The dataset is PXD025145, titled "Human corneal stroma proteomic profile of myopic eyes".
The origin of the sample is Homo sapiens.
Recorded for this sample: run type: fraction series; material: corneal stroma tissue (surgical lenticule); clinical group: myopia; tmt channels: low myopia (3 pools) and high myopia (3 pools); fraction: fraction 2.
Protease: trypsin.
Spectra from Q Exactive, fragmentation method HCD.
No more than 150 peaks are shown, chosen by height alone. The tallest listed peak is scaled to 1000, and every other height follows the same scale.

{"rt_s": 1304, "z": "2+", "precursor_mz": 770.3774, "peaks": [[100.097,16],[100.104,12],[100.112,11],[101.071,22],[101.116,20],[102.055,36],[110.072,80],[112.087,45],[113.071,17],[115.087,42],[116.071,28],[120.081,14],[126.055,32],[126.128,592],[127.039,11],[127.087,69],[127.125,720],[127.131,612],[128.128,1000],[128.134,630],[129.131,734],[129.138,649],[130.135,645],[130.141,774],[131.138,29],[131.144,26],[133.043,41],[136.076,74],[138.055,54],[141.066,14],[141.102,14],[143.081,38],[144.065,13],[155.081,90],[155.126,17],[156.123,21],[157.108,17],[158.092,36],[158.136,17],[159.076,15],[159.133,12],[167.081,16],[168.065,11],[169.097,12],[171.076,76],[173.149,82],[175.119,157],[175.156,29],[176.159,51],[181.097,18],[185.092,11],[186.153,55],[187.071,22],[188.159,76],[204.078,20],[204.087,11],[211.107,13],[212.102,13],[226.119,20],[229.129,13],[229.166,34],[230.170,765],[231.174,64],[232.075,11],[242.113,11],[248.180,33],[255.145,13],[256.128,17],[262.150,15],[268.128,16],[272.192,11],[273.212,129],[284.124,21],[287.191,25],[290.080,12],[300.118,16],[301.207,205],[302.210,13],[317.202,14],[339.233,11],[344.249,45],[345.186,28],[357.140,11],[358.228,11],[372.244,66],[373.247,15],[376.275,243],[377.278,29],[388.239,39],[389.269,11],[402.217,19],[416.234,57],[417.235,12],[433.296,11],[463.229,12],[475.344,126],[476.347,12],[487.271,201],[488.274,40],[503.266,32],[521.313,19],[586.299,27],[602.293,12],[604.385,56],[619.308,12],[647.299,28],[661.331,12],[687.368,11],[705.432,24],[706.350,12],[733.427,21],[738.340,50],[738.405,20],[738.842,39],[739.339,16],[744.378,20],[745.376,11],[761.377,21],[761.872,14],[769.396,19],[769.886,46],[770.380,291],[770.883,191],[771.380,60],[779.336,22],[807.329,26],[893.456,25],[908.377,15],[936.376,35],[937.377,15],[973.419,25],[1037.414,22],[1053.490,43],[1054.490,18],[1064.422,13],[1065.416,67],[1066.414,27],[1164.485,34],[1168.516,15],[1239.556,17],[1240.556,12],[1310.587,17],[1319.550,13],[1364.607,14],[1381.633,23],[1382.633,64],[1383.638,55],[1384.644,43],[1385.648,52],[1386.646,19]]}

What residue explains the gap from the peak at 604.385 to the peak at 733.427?
The distance between the peaks is 129.042, which fits the residue mass of glutamate (E), 129.043.

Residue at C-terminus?
Lysine, written K.

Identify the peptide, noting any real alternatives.
[+229.1629]-AAN[+0.9840]C[+57.0215]C[+57.0215]EEVK[+229.1629]
Confidence: high, 99%

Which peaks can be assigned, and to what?
128.128 is tag reporter | 130.141 is tag reporter | 230.170 is tag ion | 129.131 is tag reporter | 127.125 is tag reporter | 129.138 is tag reporter | 130.135 is tag reporter | 128.134 is tag reporter | 127.131 is tag reporter | 126.128 is tag reporter | 770.380 is precursor++ | 376.275 is y1 | 301.207 is b1 | 487.271 is b3 | 770.883 is precursor++ 13C | 273.212 is a1 | 475.344 is y2 | 1065.416 is b7 | 372.244 is b2 | 231.174 is tag ion 13C | 771.380 is precursor++ 13C2 | 604.385 is y3 | 344.249 is a2 | 1053.490 is y6 | 133.043 is immonium C(cam) | 488.274 is b3 13C | 102.055 is immonium E | 936.376 is b6 | 1164.485 is b8 | 377.278 is y1 13C | 131.138 is tag reporter | 647.299 is b4 | 1066.414 is b7 13C | 131.144 is tag reporter | 807.329 is b5 | 893.456 is y5 | 779.336 is a5 | 1037.414 is a7 | 761.377 is precursor-H2O++ | 733.427 is y4 | 1054.490 is y6 13C | 1239.556 is y8 | 1168.516 is y7 | 937.377 is b6 13C | 373.247 is b2 13C | 908.377 is a6 | 761.872 is precursor-H2O++ 13C | 302.210 is b1 13C | 476.347 is y2 13C | 619.308 is a4 | 1240.556 is y8 13C

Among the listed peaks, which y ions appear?
y1, y2, y3, y4, y5, y6, y7 and y8.

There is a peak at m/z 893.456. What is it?
The peak at m/z 893.456 belongs to y5, i.e. the last 5 residues (CEEVK), charge 1+.